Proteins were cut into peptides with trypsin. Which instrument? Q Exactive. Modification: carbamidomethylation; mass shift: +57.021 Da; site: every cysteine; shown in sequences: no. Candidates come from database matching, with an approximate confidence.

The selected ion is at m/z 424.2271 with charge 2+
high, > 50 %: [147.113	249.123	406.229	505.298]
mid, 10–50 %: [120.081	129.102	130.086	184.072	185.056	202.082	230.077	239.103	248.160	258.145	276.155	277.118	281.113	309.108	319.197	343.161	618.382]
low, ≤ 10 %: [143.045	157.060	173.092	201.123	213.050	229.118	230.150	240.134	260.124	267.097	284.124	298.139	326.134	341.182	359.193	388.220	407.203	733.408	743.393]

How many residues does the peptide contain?
Residue count: 8.

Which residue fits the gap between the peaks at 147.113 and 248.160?
Observed difference: 101.047. Matching residue: threonine (T). Residue mass: 101.048.

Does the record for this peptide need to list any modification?
No, there is none to report.

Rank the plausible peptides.
NDLVSATK (confidence 0.90)

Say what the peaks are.
129.102 = y1-H2O, 130.086 = y1-NH3, 147.113 = y1, 173.092 = internal AT, 201.123 = internal DL-CO, 202.082 = a2, 213.050 = b2-NH3, 229.118 = internal DL, 230.077 = b2, 230.150 = y2-H2O, 240.134 = internal VSA-H2O, 248.160 = y2, 258.145 = internal VSA, 260.124 = internal SAT, 319.197 = y3, 326.134 = b3-NH3, 343.161 = b3, 359.193 = internal VSAT, 388.220 = y4-H2O, 406.229 = y4, 505.298 = y5, 618.382 = y6, 733.408 = y7